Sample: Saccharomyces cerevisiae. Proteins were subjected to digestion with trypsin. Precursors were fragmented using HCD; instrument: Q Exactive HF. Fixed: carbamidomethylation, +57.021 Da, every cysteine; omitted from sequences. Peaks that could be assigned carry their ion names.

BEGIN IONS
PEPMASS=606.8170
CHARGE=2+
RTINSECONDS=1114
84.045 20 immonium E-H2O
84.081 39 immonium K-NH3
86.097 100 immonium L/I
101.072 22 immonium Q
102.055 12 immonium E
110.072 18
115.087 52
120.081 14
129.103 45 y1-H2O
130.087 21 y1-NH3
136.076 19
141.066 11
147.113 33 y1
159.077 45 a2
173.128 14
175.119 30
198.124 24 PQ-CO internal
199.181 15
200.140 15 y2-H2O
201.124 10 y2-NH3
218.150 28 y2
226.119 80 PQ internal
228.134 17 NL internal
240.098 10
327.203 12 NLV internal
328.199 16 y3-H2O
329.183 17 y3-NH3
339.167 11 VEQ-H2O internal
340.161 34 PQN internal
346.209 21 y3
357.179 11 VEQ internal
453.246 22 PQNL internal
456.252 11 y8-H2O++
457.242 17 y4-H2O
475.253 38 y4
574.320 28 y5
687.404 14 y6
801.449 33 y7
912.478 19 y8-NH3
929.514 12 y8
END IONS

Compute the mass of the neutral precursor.
1211.619 Da, which is the difference m/z − 1.00728 multiplied by 2.

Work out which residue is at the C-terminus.
Lysine, i.e. K.

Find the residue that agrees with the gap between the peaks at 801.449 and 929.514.
Taking the difference yields 128.065, in agreement with glutamine (Q), residue mass 128.059.

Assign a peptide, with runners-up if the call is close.
* DAPQNLVEQAK | 99%

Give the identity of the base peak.
Assignment for m/z 86.097: immonium L/I, i.e. the immonium ion of leucine or isoleucine.

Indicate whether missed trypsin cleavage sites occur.
It has none.